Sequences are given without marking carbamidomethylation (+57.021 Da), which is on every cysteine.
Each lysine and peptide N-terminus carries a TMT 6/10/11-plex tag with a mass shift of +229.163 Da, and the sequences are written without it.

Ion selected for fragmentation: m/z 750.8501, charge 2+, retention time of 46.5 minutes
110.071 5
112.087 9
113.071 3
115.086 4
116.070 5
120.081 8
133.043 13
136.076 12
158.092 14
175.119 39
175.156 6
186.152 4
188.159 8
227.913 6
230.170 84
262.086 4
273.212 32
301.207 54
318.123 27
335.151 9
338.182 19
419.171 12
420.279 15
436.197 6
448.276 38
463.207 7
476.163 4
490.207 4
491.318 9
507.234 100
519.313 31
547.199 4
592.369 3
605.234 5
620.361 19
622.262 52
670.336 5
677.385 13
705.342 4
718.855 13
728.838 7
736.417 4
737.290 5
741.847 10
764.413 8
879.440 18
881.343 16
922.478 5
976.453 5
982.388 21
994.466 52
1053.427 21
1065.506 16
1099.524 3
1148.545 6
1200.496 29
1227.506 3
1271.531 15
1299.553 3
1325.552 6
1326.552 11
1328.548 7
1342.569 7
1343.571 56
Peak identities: 507.23: y4 | 230.17: whole tag | 301.21: b1 | 994.47: b8 | 622.26: y5 | 175.12: y1 | 448.28: b2 | 273.21: a1 | 519.31: b3 | 1200.50: y11 | 318.12: y2-NH3 | 1053.43: y10 | 982.39: y9 | 620.36: b4 | 879.44: b7 | 1065.51: b9 | 881.34: y8 | 420.28: a2 | 158.09: y1-NH3 | 133.04: Imm-C(cam) | 677.39: b5 | 419.17: y3-NH3 | 741.85: parent-H2O(2+) | 491.32: a3 | 112.09: Imm-R-NH3 | 335.15: y2 | 764.41: b6 | 120.08: Imm-F | 1148.55: b10-H2O | 436.20: y3 | 605.23: y5-NH3 | 976.45: b8-H2O | 737.29: y6 | 490.21: y4-NH3 | 262.09: internal-TC | 736.42: a6 | 592.37: a4
Candidate: AFATGSDDATCR
Probability correct: 0.99
Modifications: only the fixed ones; Chemical formula: C58[13C]4H98N17[15N]O23S; Monoisotopic mass: 1499.6877 Da; Bond coverage: 11 of 11; Observed mass: 1499.686 Da; Peptide ends: one end was not made by the enzyme; Residues whose order the peaks leave open: none

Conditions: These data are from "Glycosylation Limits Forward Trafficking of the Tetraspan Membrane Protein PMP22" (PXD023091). Species sampled: Homo sapiens. Sample details: strain: HEK293; material: cell lysate; treatment: anti-myc co-immunoprecipitation (PMP22 bait); extract: anti-myc immunoprecipitate; method: TMT 6-plex, MudPIT LC-MS/MS. enzyme=trypsin. Fragmentation by HCD.